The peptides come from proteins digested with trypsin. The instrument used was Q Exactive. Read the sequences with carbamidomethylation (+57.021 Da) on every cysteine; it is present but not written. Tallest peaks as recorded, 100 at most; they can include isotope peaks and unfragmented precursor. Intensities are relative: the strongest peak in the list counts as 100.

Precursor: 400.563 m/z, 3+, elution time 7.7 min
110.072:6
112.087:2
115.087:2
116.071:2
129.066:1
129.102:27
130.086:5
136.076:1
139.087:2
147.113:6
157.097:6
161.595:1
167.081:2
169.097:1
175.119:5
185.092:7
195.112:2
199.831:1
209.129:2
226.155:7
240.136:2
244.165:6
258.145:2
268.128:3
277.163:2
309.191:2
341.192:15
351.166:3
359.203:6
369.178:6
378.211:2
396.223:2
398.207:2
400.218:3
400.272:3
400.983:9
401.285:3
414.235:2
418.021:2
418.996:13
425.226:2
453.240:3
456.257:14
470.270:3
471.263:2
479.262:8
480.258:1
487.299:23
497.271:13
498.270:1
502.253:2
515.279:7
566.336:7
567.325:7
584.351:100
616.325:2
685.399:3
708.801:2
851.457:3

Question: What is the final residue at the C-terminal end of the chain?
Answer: That is lysine (K).

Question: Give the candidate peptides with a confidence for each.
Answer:
#1 KPSTTTPSRPK, probability 99%

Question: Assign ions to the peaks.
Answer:
ion	m/z
y5	584.35
y1-H2O	129.10
y4	487.30
int(PSR)	341.19
b5-H2O	497.27
y5-NH3	567.33
b5	515.28
int(PS)	185.09
y5-H2O	566.34
b2	226.16
y1	147.11
y2	244.17
b3(2+)	157.10
y1-NH3	130.09
y6	685.40
y4-NH3	470.27
b6	616.33
b4-H2O	396.22
b5(2+)	258.15
int(PS-H2O)	167.08
imm(R-NH3)	112.09
b4	414.24
b2-NH3	209.13
b5-H2O 13C	498.27

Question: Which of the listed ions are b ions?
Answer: b2, b3, b4, b5 and b6.

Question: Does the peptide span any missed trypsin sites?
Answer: Missed cleavages: none.

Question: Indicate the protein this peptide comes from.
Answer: Titin (LOC724192, A0A7M7FXL2), residues 1697 to 1707.

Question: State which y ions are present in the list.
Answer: y1, y2, y4, y5 and y6.